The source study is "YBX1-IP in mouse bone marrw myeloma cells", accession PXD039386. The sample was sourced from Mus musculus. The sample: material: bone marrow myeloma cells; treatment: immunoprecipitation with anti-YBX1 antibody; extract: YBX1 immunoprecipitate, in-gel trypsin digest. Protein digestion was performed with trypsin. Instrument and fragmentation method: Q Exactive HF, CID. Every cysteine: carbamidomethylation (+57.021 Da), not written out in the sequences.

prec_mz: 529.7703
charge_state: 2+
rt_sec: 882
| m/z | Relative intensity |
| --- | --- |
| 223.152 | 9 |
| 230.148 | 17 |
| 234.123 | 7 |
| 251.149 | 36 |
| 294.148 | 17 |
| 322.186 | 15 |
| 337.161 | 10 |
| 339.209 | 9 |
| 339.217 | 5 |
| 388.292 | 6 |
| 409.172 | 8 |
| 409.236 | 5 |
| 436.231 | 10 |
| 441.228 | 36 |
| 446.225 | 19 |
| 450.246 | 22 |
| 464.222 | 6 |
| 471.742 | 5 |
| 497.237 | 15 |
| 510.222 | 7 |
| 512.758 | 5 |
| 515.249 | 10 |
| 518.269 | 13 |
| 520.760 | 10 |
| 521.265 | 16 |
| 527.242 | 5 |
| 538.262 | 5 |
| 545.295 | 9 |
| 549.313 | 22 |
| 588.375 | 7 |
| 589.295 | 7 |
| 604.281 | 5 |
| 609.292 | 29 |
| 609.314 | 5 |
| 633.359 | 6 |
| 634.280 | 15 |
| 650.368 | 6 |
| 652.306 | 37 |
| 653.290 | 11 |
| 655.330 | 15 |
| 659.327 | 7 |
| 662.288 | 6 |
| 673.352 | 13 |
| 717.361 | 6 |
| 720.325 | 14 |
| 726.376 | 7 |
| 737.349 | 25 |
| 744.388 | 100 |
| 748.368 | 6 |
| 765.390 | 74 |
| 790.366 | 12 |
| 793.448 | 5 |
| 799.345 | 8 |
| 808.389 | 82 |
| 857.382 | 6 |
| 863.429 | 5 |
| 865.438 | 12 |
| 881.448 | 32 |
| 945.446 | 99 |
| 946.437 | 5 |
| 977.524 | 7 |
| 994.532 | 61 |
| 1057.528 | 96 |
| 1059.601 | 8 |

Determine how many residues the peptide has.
The peptide has 9 residues.

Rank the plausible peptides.
  LHAQVTDM[Oxidation]K (99%)

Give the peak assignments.
y2-CH4SO	230.148
b2	251.149
y2	294.148
b3	322.186
HAQ internal	337.161
y3	409.172
HAQV internal	436.231
y4-CH4SO	446.225
b4	450.246
y8-H2O++	464.222
y4	510.222
prec-H2O++	520.760
y5-CH4SO	545.295
b5	549.313
y5	609.292
b6	650.368
y6-CH4SO	673.352
y6-NH3	720.325
y6	737.349
y7-CH4SO	744.388
b7-NH3	748.368
b7	765.390
y7	808.389
y8-CH4SO	881.448
y8	945.446

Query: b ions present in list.
b2, b3, b4, b5, b6 and b7.